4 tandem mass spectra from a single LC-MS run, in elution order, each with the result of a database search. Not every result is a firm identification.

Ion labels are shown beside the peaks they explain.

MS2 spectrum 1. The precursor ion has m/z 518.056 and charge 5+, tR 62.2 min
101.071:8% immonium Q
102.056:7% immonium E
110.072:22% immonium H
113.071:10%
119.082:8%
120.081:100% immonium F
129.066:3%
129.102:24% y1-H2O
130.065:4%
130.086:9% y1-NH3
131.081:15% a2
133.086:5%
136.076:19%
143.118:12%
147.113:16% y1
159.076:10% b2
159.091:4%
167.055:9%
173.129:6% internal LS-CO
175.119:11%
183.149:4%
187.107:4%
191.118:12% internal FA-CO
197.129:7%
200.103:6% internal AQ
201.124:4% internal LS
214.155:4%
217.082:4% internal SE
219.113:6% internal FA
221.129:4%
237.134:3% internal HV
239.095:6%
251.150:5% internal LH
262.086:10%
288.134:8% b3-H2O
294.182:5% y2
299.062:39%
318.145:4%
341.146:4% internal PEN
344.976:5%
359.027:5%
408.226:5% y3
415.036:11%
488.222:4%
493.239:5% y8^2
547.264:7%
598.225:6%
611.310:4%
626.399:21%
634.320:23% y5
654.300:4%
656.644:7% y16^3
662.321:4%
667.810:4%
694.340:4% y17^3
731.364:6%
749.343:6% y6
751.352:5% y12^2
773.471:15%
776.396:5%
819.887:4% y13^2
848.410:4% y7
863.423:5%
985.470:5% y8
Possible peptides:
1) GTFAQLSELHC[Carbamidomethyl]DKLHVDPENFK via the M+1 peak, probability 0.90
Backbone bonds with an ion: 12 of 21
Measured neutral mass: 2585.244 Da (M+1 peak)

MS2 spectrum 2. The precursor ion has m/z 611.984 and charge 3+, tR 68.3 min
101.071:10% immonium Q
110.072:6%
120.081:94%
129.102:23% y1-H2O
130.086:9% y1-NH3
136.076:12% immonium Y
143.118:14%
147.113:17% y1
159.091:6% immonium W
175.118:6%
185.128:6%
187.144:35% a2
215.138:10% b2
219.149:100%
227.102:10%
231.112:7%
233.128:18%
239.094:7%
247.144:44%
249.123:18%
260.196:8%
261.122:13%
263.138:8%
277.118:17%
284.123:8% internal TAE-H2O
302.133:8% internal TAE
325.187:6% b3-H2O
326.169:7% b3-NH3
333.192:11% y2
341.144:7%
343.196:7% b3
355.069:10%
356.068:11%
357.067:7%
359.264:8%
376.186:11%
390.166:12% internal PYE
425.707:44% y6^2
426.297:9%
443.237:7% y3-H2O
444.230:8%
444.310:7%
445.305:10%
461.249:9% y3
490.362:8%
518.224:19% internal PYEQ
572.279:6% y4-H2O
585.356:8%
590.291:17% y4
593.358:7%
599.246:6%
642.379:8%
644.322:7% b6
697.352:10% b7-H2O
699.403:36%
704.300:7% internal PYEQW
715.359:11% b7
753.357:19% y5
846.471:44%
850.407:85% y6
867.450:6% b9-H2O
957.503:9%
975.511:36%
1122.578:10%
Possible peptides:
1) TIQTAEALGVPYEQWK, probability 0.99
Backbone bonds with an ion: 10 of 15
Measured neutral mass: 1832.930 Da

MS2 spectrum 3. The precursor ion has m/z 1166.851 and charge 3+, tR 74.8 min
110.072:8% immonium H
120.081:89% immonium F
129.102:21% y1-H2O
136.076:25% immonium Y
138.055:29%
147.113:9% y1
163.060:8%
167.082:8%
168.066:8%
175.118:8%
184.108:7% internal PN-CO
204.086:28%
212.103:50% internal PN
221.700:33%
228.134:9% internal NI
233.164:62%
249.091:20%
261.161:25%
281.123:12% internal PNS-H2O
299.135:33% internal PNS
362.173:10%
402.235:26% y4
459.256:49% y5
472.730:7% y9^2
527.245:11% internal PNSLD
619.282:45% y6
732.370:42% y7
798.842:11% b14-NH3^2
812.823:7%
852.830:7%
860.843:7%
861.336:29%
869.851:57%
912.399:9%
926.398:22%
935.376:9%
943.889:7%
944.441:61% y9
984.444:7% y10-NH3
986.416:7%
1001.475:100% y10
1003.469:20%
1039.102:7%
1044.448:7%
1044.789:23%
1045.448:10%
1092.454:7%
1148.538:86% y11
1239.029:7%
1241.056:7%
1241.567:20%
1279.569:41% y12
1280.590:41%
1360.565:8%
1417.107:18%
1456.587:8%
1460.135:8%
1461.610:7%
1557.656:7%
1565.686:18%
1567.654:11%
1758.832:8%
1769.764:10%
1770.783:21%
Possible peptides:
1) [Acetyl]-LFPNSLDQTDMHGDSEYNIMFGPDIC[Carbamidomethyl]GPGTK, probability 0.90
Backbone bonds with an ion: 9 of 30
Protein match: Calreticulin (CALR, P27797)
Residues: 112-142
Measured neutral mass: 3497.531 Da

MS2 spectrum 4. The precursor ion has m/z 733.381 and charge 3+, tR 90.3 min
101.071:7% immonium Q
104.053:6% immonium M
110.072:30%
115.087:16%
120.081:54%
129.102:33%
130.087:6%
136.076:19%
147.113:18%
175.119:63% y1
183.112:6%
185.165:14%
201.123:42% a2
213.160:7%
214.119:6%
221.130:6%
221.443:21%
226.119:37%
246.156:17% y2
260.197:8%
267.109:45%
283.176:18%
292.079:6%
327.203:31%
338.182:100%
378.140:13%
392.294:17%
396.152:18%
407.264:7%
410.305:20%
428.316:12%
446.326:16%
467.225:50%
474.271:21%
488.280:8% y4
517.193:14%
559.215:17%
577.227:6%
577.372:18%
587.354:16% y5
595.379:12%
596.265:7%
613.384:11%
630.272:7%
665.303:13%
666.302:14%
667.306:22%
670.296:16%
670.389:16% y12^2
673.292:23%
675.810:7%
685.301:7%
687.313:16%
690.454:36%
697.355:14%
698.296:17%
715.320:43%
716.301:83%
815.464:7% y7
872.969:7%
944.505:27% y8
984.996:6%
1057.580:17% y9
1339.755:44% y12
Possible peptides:
1) EVPQMC[Carbamidomethyl]IPGKIEEVVLEAR via the M+1 peak, probability 0.70
2) EVPQ[Deamidated]MC[Carbamidomethyl]IPGKIEEVVLEAR, probability 0.20
Either deamidation, or the instrument picked a heavier isotope.
Protein match: Glycogen debranching enzyme (AGL, P35573)
Residues: 762-780
Measured neutral mass: 2197.121 Da (M+1 peak)

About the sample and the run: Source organism: Homo sapiens. Experimental condition: material: liver tissue; method: LC-MS/MS, Q Exactive HF. Proteins were proteolysed with trypsin. Method used for fragmentation: HCD.